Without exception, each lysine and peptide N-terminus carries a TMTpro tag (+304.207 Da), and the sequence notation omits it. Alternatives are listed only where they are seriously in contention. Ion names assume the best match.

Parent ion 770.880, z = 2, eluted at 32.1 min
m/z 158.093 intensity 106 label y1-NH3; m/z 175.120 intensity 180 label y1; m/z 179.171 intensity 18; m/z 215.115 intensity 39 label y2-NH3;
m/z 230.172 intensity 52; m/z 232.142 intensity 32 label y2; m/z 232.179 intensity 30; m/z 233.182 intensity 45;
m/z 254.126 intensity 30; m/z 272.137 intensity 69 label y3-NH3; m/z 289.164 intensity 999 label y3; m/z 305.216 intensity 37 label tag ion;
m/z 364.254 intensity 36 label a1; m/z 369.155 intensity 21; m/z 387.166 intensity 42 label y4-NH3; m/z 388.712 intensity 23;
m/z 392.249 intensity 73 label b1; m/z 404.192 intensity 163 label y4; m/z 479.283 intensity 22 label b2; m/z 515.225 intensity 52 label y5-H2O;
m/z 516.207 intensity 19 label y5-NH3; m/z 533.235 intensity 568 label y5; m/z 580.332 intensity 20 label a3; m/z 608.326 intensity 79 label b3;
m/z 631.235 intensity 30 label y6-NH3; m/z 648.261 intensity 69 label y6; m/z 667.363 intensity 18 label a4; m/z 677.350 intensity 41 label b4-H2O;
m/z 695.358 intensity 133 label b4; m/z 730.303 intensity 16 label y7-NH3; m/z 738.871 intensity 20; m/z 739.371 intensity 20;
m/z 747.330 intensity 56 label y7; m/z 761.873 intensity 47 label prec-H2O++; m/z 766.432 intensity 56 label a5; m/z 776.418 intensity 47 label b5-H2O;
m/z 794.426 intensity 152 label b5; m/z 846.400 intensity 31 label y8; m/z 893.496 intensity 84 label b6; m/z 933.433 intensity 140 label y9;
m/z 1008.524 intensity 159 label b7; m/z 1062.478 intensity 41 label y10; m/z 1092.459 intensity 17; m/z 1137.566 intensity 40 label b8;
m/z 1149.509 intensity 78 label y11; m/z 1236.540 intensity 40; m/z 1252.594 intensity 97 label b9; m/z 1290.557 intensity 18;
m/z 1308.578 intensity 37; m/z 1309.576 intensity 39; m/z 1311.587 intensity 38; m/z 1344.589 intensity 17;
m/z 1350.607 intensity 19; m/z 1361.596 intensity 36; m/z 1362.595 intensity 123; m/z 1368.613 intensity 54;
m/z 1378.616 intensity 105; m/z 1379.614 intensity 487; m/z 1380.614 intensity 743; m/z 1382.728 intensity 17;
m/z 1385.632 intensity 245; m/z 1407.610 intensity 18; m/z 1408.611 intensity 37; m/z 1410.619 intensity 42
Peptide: SSESVVDEDGGR
How sure: confident
Molecular formula: C55[13C]7H102N16[15N]2O27
Explained intensity: 62%
Bond coverage: 11 of 11
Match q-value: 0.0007
Protein's organism: Mus musculus
Observed mass: 1539.745 Da

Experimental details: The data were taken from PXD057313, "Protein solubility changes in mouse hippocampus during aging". Origin (species): Mus musculus. Cleavage enzyme: trypsin. The instrument in this experiment was Orbitrap Exploris 480; ions were fragmented by HCD.